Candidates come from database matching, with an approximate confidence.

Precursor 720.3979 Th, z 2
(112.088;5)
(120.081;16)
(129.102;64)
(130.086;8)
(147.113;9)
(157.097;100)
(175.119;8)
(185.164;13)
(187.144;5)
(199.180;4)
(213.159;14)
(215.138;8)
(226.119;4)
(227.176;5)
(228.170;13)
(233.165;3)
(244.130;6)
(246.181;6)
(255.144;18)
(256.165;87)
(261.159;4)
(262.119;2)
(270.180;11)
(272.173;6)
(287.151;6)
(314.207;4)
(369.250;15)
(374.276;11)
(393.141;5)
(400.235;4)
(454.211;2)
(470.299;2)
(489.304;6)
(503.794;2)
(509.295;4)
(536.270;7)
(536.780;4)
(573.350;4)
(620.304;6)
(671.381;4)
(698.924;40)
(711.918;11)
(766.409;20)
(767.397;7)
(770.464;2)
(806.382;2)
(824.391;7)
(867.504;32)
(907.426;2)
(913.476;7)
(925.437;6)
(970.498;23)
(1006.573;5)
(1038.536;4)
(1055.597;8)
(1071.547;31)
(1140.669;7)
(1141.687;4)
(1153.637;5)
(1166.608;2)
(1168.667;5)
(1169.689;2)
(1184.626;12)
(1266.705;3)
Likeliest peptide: [Carbamyl]-LVLTGFGGYDKVK (99%)
Modifications: carbamylation on the N-terminus; Molecular formula: C67H106N16O19; Calculated mass: 1438.7820 Da; Precursor error: -0.5 ppm; Share of listed intensity explained: 65%; Bonds covered: 10 of 12; Protein: Synaptic vesicle membrane protein VAT-1 homolog (VAT1, Q99536); Location: 51-63; Species: Homo sapiens; Measured neutral mass: 1438.781 Da; Order taken from the database: G7-Y9
Matched peaks: b1 = 157.097, b2 = 256.165, a1 = 129.102, y10 = 1071.547, y9 = 970.498, y7 = 766.409, immonium F = 120.081, b3 = 369.250, int(VL) = 213.159, int(VL-CO) = 185.164, a2 = 228.170, y11 = 1184.626, y3 = 374.276, y1 = 147.113, int(LT) = 215.138, y1-NH3 = 130.086, y8 = 913.476, y2 = 246.181, y4 = 489.304, int(DK) = 244.130, int(LT-CO) = 187.144, int(GGYD) = 393.141, int(VLT) = 314.207, int(GFG) = 262.119, b4 = 470.299

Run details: The sample was sourced from Homo sapiens. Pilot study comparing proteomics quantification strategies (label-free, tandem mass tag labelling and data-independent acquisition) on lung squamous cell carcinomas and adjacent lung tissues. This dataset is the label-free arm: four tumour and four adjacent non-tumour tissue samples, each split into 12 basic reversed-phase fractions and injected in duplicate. The sample: material: lung tissue; clinical group: lung squamous cell carcinoma tumor; method: label-free LC-MS/MS, Q Exactive, basic reversed-phase fractionation; fraction: bRPLC fraction 09. The technique used to fragment the peptides was HCD.